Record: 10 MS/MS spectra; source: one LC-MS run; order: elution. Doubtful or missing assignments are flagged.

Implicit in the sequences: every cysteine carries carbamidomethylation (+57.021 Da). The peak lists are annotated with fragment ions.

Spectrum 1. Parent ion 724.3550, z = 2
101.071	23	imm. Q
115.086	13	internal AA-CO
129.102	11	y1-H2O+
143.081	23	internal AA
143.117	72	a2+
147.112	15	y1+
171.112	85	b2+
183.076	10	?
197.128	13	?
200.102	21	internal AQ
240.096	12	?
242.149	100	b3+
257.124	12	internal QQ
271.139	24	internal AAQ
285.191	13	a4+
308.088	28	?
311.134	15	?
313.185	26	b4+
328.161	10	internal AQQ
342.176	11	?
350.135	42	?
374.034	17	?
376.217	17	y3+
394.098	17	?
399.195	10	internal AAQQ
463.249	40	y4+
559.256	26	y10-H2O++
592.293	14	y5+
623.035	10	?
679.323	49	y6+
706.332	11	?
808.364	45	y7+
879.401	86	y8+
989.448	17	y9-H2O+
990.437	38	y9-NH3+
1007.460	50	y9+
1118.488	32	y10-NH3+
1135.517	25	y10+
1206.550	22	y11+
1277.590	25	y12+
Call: AVAAQQAESESTQK
How sure: 99%
Other possibilities: none
Elemental formula: C58H98N18O25
Matched intensity: 84%
Bonds covered: 11 of 13
Protein: Opsin-1, short-wave-sensitive 1 (opn1sw1, Q9W6A9)
Neutral mass: 1446.695 Da
Stretches of unproven order: A1-V2, T12-Q13

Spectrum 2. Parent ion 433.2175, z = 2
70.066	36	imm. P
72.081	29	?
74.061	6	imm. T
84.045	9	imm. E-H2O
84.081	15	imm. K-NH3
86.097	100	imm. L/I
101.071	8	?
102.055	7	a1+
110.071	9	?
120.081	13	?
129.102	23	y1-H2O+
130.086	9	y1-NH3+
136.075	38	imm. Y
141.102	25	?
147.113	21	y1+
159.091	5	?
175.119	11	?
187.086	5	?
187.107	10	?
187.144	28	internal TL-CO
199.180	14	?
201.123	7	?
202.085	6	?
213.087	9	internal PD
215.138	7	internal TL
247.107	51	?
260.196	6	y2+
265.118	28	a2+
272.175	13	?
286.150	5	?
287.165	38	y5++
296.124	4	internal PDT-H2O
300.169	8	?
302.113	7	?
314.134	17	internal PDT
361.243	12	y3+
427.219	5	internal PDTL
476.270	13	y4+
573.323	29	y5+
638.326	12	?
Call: EYPDTLK
How sure: 99%
Other possibilities: none
Elemental formula: C39H60N8O14
Matched intensity: 66%
Bonds covered: 5 of 6
Protein: Myoglobin (mb, Q6VN46)
Neutral mass: 864.420 Da
Stretches of unproven order: E1-Y2

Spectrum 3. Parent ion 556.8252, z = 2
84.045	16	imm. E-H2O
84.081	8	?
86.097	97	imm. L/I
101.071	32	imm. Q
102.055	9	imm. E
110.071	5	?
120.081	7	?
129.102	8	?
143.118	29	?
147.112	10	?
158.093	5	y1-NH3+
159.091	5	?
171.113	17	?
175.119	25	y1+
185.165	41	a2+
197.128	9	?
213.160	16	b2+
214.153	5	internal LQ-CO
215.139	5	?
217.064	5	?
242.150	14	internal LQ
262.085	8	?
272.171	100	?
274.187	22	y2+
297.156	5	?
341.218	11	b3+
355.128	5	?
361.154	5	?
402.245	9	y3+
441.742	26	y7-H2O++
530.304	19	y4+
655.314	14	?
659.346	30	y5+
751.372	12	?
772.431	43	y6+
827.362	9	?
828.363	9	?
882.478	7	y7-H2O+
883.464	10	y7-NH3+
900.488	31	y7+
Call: VLQLEQQVR
How sure: 99%
Other possibilities: none
Elemental formula: C48H85N15O15
Matched intensity: 63%
Bonds covered: 7 of 8
Protein: Kinectin 1 (ktn1, E7F049)
Neutral mass: 1111.636 Da
Stretches of unproven order: V1-L2

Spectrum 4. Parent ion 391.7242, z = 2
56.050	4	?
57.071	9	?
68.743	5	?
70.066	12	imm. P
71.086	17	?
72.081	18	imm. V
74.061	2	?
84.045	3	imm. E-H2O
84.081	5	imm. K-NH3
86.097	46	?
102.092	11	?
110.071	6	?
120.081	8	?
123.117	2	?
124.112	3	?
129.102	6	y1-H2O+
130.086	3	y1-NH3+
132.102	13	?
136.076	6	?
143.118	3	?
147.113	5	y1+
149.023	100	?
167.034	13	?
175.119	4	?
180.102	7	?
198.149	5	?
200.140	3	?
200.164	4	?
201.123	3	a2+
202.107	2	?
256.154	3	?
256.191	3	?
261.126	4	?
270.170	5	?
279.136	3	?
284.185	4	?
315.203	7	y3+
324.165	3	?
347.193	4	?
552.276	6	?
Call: VEAAPAPK
How sure: 80%
Other possibilities: none of these [20%]
Neutral mass: 781.434 Da

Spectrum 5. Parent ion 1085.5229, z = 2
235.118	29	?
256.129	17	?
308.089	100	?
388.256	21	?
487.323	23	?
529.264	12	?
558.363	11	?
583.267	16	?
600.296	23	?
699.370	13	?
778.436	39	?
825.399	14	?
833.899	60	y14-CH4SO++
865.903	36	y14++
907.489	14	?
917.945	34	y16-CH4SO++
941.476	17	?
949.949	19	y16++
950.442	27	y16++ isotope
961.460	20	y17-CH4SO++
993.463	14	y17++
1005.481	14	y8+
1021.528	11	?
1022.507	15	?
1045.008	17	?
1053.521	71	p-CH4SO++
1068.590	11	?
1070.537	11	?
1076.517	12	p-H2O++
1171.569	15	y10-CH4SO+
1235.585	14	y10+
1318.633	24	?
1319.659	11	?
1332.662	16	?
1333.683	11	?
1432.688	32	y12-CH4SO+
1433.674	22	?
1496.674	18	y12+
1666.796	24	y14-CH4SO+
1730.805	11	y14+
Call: AISPAPHNFTEAQLEQNM[Oxidation]R
How sure: 90%
Other possibilities: none
Elemental formula: C92H144N28O31S
Matched intensity: 46%
Bonds covered: 6 of 18
Protein: Regulator of G-protein signaling 9a isoform X1 (rgs9a, A0AC58IZN6)
Neutral mass: 2169.031 Da
Stretches of unproven order: A1-I2, P4-A5, P6-H7, N8-F9, T10-E11, A12-R19

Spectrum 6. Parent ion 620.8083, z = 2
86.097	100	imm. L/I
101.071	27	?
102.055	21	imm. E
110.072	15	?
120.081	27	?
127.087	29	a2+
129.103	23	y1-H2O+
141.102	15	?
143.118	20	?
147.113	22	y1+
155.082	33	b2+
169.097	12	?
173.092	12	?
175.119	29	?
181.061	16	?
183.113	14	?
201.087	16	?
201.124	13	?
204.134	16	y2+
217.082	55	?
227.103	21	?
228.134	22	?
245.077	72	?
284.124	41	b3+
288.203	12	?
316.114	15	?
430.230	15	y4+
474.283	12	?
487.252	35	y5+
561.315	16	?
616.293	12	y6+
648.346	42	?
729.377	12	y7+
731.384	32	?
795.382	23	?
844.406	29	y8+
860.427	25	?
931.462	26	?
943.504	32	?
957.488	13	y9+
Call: GPEIDIEGPEGK
How sure: 50%
Other possibilities: GPELDIEGPEGK [50%]
Neutral mass: 1239.602 Da
Probably mixed in: DEAEM[Oxidation]SSWIR, 2+, precursor 620.27. Ions: y1+ 175.119, b2+ 245.077, y2+ 288.203, b3+ 316.114, y3+ 474.283, y4+ 561.315, y5+ 648.346, y6+ 795.382

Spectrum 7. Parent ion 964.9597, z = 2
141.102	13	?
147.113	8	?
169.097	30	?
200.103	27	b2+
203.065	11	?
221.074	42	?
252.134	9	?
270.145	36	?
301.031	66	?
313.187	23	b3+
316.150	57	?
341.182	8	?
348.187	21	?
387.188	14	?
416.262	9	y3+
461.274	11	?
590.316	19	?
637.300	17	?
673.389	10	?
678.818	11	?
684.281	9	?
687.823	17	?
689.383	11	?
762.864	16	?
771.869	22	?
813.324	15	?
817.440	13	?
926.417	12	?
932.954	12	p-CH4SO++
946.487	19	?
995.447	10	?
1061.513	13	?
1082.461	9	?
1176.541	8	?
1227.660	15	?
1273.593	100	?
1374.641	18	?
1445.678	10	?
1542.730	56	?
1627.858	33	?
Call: AQILLDTDHM[Oxidation]DEDLQR
How sure: 60%
Other possibilities: none of these [40%]
Neutral mass: 1927.905 Da

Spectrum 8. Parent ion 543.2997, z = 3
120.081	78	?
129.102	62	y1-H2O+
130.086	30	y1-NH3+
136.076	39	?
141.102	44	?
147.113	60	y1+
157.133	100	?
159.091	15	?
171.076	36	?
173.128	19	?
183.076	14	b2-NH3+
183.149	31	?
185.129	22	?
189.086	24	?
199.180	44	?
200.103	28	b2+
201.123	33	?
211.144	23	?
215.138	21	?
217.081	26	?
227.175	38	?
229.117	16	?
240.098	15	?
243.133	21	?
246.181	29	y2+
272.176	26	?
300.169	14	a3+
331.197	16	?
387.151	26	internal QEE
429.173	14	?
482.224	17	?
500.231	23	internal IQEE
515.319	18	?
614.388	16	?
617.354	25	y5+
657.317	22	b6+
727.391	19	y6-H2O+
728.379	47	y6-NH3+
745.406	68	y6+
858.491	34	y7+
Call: AQQSLELIQEEIVK
How sure: 99%
Other possibilities: none
Elemental formula: C71H122N18O25
Matched intensity: 40%
Bonds covered: 7 of 13
Protein: Kinectin 1 (ktn1, E7F049)
Neutral mass: 1626.877 Da
Stretches of unproven order: A1-Q2, Q3-E6, E10-I12

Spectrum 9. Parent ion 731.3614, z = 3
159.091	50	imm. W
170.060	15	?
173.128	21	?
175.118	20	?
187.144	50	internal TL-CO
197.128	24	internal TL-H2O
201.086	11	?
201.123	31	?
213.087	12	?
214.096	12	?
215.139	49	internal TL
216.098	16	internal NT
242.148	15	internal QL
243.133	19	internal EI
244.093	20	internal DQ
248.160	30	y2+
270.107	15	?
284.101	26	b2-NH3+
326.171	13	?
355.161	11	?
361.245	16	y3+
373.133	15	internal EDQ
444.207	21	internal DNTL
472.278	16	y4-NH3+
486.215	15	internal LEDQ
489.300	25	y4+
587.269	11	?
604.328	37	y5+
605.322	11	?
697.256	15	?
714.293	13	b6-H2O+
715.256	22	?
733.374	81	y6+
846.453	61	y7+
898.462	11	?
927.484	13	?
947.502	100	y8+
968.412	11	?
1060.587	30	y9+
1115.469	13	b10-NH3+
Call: WNTDNTLGTEITLEDQLTK
How sure: 90%
Other possibilities: none
Elemental formula: C94H150N24O36
Matched intensity: 74%
Bonds covered: 8 of 18
Protein: Non-selective voltage-gated ion channel VDAC1 (vdac1, Q6NWC1)
Neutral mass: 2191.062 Da
Stretches of unproven order: W1-E10, T18-K19

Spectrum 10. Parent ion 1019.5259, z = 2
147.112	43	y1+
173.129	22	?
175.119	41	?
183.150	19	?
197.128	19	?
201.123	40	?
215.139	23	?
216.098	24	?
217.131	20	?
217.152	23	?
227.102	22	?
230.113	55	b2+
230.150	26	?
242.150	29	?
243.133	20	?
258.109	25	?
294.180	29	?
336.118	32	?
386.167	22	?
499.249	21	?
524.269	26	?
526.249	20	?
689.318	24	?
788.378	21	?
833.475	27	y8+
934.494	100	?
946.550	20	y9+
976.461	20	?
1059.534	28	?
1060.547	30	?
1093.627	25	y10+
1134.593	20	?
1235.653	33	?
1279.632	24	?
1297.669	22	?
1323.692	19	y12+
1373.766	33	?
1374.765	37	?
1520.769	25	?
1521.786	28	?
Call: TQLDQETEFLSSSIAQLK
How sure: 90%
Other possibilities: TSNTLGDITSIPELADYVK picked at isotope +1 [5%]
Elemental formula: C88H144N22O33
Matched intensity: 17%
Bonds covered: 6 of 17
Protein: Prefoldin subunit 5 (pfdn5, A9JT16)
Neutral mass: 2037.037 Da
Stretches of unproven order: T1-Q2, L3-E6, T7-E8, S11-L17

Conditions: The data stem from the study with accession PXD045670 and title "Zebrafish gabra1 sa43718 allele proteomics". The material is from Danio rerio. Cleavage enzyme: trypsin. The mass spectrometer used for acquisition was Q Exactive.